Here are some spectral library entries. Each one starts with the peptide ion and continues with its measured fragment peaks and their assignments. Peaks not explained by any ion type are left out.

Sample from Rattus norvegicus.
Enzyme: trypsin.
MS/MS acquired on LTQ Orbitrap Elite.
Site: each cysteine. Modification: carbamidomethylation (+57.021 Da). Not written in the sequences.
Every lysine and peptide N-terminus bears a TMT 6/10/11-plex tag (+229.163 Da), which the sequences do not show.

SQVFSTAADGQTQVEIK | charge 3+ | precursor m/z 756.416
101.071:16.3% [Imm-Q]
120.081:24.7% [Imm-F]
143.081:5.1% [AA internal]
173.055:5.0% [DG internal]
186.087:9.4% [GQ internal]
200.139:4.8% [QV-CO internal]
212.103:9.4% [QT-H2O internal]
228.134:5.7% [QV internal]
230.113:22.9% [QT internal]
230.170:57.5% [intact tag]
301.114:5.0% [DGQ internal]
329.182:6.1% [TQV internal]
376.275:100.0% [y(1)]
414.263:5.1% [y(5)-H2O++]
489.360:58.1% [y(2)]
516.334:10.3% [a(3)]
544.329:61.7% [b(3)]
600.393:13.0% [y(3)-H2O]
618.402:90.3% [y(3)]
663.402:5.0% [a(4)]
691.397:39.6% [b(4)]
717.470:60.7% [y(4)]
760.414:7.6% [b(5)-H2O]
778.429:25.2% [b(5)]
828.504:10.9% [y(5)-NH3]
845.529:18.8% [y(5)]
851.481:5.1% [a(6)]
861.466:19.3% [b(6)-H2O]
879.477:29.2% [b(6)]
932.504:8.2% [b(7)-H2O]
946.576:19.4% [y(6)]
950.514:29.3% [b(7)]
1021.551:20.7% [b(8)]
1136.578:24.7% [b(9)]
1193.600:10.5% [b(10)]
1321.665:4.8% [b(11)]
Estimated confidence: 99%

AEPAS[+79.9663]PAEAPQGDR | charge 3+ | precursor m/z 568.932
101.071:9.8% [Imm-Q]
102.055:9.1% [Imm-E]
112.087:23.1% [Imm-R-NH3]
175.119:72.5% [y(1)]
230.170:50.6% [intact tag]
238.118:11.5% [y(4)++]
286.643:35.2% [y(5)++]
301.208:13.4% [b(1)]
347.168:17.4% [y(3)]
402.254:14.3% [a(2)]
430.250:82.1% [b(2)]
475.226:14.4% [y(4)]
527.302:9.1% [b(3)]
555.252:16.3% [y(5)-NH3]
572.279:100.0% [y(5)]
598.341:14.7% [b(4)]
643.317:52.8% [y(6)]
667.361:68.2% [b(5)-H3PO4]
772.358:49.1% [y(7)]
835.452:11.0% [b(7)-H3PO4]
843.396:40.4% [y(8)]
964.499:9.9% [b(8)-H3PO4]
Estimated confidence: 99%

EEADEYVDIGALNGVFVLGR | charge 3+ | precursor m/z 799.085
102.055:4.4% [Imm-E]
120.080:7.2% [Imm-F]
136.076:77.9% [Imm-Y]
158.092:3.3% [y(1)-NH3]
171.113:5.8% [IG internal]
172.071:5.3% [NG internal]
175.119:9.7% [y(1)]
201.123:11.7% [DI-CO internal]
215.102:5.8% [VD internal]
215.113:4.2% [y(2)-NH3]
228.134:2.8% [LN internal]
229.118:6.1% [DI internal]
230.170:7.6% [intact tag]
232.140:12.8% [y(2)]
242.150:4.2% [IGA internal]
245.076:2.8% [DE internal]
247.144:4.5% [VF internal]
271.139:5.0% [NGV internal]
285.156:3.5% [LNG internal]
286.140:7.6% [DIG internal]
304.165:5.1% [GVF internal]
328.198:3.9% [y(3)-NH3]
345.224:11.1% [y(3)]
359.212:4.7% [b(1)]
378.166:7.5% [YVD internal]
403.234:2.6% [GVFV internal]
418.209:3.8% [NGVF internal]
444.292:9.0% [y(4)]
488.256:7.4% [b(2)]
559.292:9.0% [b(3)]
591.361:22.6% [y(5)]
674.319:33.9% [b(4)]
690.430:5.6% [y(6)]
747.451:23.0% [y(7)]
775.367:10.8% [a(5)]
803.361:100.0% [b(5)]
844.470:5.3% [y(8)-NH3]
861.494:36.4% [y(8)]
938.431:8.9% [a(6)]
948.413:4.1% [b(6)-H2O]
966.425:56.3% [b(6)]
974.578:19.5% [y(9)]
1045.615:11.5% [y(10)]
1065.492:10.4% [b(7)]
1085.614:6.3% [y(11)-NH3]
1102.636:42.7% [y(11)]
1162.507:2.4% [b(8)-H2O]
1180.520:55.1% [b(8)]
1215.722:5.1% [y(12)]
1293.608:2.9% [b(9)]
1330.747:12.2% [y(13)]
1350.627:4.8% [b(10)]
1421.660:3.4% [b(11)]
Estimated confidence: 99%